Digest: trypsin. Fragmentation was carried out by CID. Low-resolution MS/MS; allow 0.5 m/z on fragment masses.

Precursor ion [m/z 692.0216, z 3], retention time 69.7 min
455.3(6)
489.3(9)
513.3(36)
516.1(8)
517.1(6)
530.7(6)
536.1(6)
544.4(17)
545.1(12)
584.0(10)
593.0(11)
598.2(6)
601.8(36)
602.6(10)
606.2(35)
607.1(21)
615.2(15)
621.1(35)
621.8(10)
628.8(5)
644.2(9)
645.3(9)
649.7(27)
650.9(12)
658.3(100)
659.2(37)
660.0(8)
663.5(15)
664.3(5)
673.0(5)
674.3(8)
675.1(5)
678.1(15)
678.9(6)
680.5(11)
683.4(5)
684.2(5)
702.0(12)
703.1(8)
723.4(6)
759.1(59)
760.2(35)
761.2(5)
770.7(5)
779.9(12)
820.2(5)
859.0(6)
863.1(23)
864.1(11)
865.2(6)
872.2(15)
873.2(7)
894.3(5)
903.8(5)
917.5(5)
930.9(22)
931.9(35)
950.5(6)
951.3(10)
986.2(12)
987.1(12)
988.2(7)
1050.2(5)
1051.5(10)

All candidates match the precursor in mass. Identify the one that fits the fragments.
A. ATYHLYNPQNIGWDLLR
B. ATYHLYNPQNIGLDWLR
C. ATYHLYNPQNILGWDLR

Answer: A
Matched b and y ions: 15 for A, 13 for B and 12 for C.

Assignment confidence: secure
Matched peaks:
| m/z | ion |
|---|---|
| 516.1 | y4 |
| 544.4 | b9++ |
| 601.8 | b10++ |
| 606.2 | y10++ |
| 658.3 | b11++ |
| 663.5 | y11++ |
| 684.2 | y5-H2O |
| 702.0 | y5 |
| 759.1 | y6 |
| 760.2 | y6 isotope |
| 779.9 | b13++ |
| 863.1 | b7 |
| 864.1 | b7 isotope |
| 872.2 | y7 |
| 873.2 | y7 isotope |
| 951.3 | y15++ |
| 986.2 | y8 |